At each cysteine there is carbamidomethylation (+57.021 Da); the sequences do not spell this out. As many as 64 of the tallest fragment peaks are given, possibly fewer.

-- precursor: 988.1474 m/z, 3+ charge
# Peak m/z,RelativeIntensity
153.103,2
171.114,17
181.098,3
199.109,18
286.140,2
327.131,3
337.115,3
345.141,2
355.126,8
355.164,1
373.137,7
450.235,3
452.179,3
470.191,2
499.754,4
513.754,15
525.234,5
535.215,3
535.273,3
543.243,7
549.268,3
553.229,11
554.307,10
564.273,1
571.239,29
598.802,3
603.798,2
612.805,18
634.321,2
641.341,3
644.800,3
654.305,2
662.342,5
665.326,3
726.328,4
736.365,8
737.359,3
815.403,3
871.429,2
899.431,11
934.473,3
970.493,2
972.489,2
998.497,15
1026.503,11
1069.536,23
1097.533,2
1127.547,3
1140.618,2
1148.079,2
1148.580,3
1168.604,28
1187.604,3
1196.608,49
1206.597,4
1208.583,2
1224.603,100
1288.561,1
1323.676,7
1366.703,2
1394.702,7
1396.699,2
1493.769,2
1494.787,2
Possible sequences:
  [Gln->pyro-Glu]-QSSSPTPPGPTGSAAYVAVPTPNSSSPGPAGR	highly likely, 90%
Modified residues: cyclisation to pyroglutamate on the N-terminus
Monoisotopic mass: 2961.4104 Da
Precursor error: +3.3 ppm
Bonds covered: 13 of 31
Protein match: Hairy/enhancer-of-split related with YRPW motif-like protein (HEYL, Q9NQ87)
Position in protein: 277-308
Taxon: Homo sapiens
Precursor neutral mass: 2961.420 Da
Order not fixed by the main ion series: Q1-S4, P8-Y16, P22-N23, P27-R32
Assignments: 171.114 int VA; 181.098 int PT-18; 199.109 int PT; 286.140 int SPT; 345.141 a4; 355.126 b4-18; 373.137 b4; 450.235 int PTPPG; 452.179 b5-18; 470.191 b5; 513.754 y11^2+; 543.243 a6; 553.229 b6-18; 554.307 y6; 564.273 y12^2+; 571.239 b6; 603.798 y13-18^2+; 612.805 y13^2+; 641.341 y7; 662.342 y14^2+; 815.403 y9; 934.473 y20-18^2+; 1026.503 y11; 1127.547 y12; 1148.079 y25^2+; 1148.580 y25^2+ iso1; 1187.604 y26-18^2+; 1196.608 y26^2+; 1206.597 y13-18; 1224.603 y13; 1323.676 y14; 1394.702 y15; 1493.769 y16

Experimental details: The sample analysed here came from Homo sapiens. The experiment used HCD for fragmentation.